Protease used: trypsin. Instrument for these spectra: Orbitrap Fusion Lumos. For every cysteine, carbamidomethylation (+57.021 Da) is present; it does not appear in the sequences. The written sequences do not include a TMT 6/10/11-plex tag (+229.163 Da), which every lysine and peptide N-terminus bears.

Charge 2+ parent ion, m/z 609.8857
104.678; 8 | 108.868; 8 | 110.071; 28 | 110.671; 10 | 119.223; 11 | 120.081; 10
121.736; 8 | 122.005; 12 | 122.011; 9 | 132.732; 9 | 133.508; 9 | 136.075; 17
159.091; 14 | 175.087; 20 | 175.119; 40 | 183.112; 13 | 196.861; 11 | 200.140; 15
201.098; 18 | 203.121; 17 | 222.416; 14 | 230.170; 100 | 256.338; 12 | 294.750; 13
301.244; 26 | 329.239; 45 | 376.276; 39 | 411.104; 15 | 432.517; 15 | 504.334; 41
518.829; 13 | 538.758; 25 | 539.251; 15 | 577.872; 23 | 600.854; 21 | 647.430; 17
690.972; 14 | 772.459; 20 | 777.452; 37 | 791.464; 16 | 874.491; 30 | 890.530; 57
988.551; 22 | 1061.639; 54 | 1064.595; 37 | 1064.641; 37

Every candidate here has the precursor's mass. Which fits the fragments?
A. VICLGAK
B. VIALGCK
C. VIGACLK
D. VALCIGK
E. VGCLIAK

Final answer: A, VICLGAK.

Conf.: high, 95%
Fragment ions: 230.17 (cleaved tag), 301.24 (a1), 329.24 (b1), 376.28 (y1), 504.33 (y3), 772.46 (b5), 777.45 (y5), 890.53 (y6)